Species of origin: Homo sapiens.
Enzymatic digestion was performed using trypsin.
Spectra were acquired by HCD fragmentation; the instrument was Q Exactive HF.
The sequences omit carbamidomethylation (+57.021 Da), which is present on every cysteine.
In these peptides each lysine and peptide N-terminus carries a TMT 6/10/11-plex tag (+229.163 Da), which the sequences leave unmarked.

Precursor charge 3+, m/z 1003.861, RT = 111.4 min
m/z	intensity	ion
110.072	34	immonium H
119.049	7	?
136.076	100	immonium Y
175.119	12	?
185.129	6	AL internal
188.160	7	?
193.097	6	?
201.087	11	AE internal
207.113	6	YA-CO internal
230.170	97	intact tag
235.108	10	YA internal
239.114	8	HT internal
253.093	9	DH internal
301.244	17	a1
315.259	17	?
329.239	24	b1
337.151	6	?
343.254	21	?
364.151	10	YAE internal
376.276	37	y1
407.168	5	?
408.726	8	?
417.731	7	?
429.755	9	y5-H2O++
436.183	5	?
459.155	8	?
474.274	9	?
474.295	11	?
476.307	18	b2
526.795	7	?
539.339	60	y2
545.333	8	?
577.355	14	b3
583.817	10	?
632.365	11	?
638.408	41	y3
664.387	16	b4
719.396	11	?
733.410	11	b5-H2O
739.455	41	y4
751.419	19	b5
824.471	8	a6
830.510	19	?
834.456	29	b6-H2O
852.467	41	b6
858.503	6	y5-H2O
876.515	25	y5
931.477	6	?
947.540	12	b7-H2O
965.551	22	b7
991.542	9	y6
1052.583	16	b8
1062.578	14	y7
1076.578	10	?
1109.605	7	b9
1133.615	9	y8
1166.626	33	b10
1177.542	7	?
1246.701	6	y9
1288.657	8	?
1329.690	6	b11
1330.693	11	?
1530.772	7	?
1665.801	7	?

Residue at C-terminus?
Lysine (K)

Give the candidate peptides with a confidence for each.
VFTSSTISGGYAEYALAADHTVYK
Confidence in the match: secure, 99%
Alternatives: none

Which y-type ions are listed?
y1, y2, y3, y4, y5, y6, y7, y8 and y9.

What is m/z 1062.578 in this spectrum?
The signal at m/z 1062.578 is annotated y7: the last 7 residues (ADHTVYK), charge 1+.